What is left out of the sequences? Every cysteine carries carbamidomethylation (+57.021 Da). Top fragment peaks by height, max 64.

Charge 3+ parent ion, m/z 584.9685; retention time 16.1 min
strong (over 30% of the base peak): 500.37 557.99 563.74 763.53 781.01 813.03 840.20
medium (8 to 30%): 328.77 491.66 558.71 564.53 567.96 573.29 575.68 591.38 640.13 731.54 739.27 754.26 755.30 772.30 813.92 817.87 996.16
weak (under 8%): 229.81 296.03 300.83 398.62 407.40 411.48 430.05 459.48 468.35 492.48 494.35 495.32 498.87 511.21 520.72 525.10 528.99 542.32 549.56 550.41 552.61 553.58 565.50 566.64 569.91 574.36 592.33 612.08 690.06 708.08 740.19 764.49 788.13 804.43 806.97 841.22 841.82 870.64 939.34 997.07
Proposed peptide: KVM(ox)RPGQADYPGYVR
P(correct): 99%
Mods: oxidation on M3 | Calculated monoisotopic mass: 1751.8777 Da | Error: +3.4 ppm | Cleavages seen: 8 of 14 | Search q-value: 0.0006 | Precursor neutral mass: 1751.884 Da | Stretches of unproven order: R4-P5, G6-Q7, A8-D9, G12-R15
Fragment ions: [(407.40, "b7^2"), (491.66, "b9-H2O^2 or b9-NH3^2"), (494.35, "y4"), (500.37, "b9^2"), (563.74, "y10^2"), (591.38, "y5"), (592.33, "y5 iso1"), (690.06, "y12^2"), (731.54, "b13-H2O^2"), (754.26, "y6"), (755.30, "y6 iso1"), (763.53, "y13^2"), (781.01, "b14-H2O^2"), (813.03, "y14^2")]

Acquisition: Material from Trichococcus patagoniensis was analysed. Sample details: strain: DSM 18806T; material: cells; treatment: growth at 0 °C; extract: French press lysate, in-gel tryptic digest; fraction: gel slice c. The protease used was trypsin. Instrument: LTQ Orbitrap (fragmentation by CID). Fragment tolerance: 0.5 m/z.